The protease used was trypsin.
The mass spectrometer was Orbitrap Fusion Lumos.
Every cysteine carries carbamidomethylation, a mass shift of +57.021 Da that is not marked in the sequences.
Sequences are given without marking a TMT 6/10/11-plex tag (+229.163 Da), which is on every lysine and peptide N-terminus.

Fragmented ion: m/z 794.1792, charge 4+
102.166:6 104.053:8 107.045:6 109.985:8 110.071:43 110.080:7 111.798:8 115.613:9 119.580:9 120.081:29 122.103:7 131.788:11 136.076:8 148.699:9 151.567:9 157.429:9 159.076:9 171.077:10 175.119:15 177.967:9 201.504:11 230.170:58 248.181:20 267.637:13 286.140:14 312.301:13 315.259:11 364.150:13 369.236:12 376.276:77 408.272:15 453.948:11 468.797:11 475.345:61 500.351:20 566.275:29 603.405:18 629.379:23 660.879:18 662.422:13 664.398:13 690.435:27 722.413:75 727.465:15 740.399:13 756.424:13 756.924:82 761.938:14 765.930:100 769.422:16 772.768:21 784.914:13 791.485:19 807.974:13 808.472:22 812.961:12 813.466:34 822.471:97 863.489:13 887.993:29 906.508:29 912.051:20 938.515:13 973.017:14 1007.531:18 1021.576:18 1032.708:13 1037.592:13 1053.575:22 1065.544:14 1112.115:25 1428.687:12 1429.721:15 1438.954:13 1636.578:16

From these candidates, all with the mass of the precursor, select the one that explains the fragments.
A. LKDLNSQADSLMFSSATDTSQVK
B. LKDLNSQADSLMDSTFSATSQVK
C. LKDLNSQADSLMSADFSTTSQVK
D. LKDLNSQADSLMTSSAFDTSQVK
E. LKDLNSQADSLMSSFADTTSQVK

LKDLNSQADSLMTSSAFDTSQVK, option D.

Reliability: near certain, 99%
Annotated peaks:
| m/z | ion |
|---|---|
| 765.930 | b10++ |
| 822.471 | b11++ |
| 756.924 | b10-H2O++ |
| 376.276 | y1 |
| 722.413 | b9++ |
| 475.345 | y2 |
| 230.170 | intact tag |
| 813.466 | b11-H2O++ |
| 906.508 | y6 |
| 120.081 | immonium F |
| 887.993 | b12++ |
| 690.435 | y4 |
| 629.379 | b7++ |
| 1053.575 | y7 |
| 791.485 | y5 |
| 603.405 | y3 |
| 408.272 | b3++ |
| 973.017 | b14-H2O++ |
| 938.515 | b13++ |
| 364.150 | int(FDT) |
| 315.259 | a1 |
| 159.076 | int(SA) |
| 104.053 | immonium M |